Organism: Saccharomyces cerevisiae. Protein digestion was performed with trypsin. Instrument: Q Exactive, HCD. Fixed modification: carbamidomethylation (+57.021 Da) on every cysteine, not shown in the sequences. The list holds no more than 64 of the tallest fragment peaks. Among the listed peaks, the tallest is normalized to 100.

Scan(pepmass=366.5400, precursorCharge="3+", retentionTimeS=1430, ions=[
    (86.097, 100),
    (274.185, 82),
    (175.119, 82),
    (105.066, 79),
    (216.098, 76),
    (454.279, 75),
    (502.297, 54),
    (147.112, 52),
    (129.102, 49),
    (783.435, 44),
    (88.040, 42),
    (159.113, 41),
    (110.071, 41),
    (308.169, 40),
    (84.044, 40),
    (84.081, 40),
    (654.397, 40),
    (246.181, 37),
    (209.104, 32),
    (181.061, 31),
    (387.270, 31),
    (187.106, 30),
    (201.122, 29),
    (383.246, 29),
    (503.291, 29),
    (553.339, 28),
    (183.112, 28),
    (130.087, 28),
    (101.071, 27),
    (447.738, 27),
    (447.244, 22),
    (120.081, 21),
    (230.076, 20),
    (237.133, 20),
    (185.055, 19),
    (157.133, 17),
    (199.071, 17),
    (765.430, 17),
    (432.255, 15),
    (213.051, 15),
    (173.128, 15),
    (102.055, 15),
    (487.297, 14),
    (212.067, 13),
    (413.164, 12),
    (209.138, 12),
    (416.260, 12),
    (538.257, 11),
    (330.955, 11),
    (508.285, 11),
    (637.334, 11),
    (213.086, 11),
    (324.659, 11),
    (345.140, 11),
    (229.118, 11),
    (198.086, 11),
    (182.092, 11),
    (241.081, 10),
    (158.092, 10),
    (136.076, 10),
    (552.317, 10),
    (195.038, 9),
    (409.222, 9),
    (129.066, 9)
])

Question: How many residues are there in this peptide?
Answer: The peptide has 10 residues.

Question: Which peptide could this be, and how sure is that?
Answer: VSQETVAHVK, probability 90%

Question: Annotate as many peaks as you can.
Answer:
- y4+, 454.279
- y1+, 147.112
- y1-H2O+, 129.102
- y7+, 783.435
- a2+, 159.113
- immonium H, 110.071
- internal-VAH, 308.169
- immonium E-H2O, 84.044
- immonium K-NH3, 84.081
- y6+, 654.397
- y2+, 246.181
- b2+, 187.106
- y3+, 383.246
- y5+, 553.339
- y1-NH3+, 130.087
- immonium Q, 101.071
- y8-NH3++, 447.738
- y8-H2O++, 447.244
- y7-H2O+, 765.430
- immonium E, 102.055
- internal-SQE, 345.140
- internal-TVAH, 409.222

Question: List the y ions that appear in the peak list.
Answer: y1, y2, y3, y4, y5, y6 and y7.

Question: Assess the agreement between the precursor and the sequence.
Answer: Taking 366.5365 as the calculated m/z, the error equals +9.5 ppm.

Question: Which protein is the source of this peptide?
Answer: Glutaredoxin-2 (GRX2, P17695), residues 36 to 45.

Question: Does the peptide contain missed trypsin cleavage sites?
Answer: No missed cleavages.